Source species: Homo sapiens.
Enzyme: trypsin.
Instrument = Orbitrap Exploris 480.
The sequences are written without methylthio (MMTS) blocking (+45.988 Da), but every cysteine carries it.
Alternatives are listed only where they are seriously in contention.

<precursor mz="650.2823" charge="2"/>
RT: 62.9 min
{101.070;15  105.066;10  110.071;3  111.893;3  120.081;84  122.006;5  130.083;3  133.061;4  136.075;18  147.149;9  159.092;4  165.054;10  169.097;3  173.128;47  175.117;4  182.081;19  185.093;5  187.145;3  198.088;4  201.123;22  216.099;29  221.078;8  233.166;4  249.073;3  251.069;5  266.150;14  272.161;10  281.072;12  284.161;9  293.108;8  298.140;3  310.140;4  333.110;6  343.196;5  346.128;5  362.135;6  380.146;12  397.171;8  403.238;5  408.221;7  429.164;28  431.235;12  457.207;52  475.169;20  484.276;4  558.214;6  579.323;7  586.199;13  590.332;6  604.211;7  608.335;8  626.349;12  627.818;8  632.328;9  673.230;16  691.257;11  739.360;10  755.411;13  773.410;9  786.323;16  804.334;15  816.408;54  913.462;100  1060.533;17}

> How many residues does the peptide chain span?
11 residues in total.

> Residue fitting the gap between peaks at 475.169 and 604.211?
The two peaks differ by 129.042; this matches glutamate (E), residue mass 129.043.

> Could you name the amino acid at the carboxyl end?
Y, that is, tyrosine.

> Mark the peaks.
182.08 is y1, 310.14 is y2, 397.17 is y3, 475.17 is b4, 604.21 is b5, 804.33 is b7, 380.15 is y3-17, 586.20 is b5-18, 673.23 is b6-18, 786.32 is b7-18, 101.07 is Imm-Q, 136.08 is Imm-Y

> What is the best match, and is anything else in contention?
1) EPCVESLVSQY, confident, 99%

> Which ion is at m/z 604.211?
The peak at m/z 604.211 comes from b5, that is, the first 5 residues (EPCVE), charge 1+.

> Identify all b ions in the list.
b4, b5 and b7.

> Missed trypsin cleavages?
None were missed.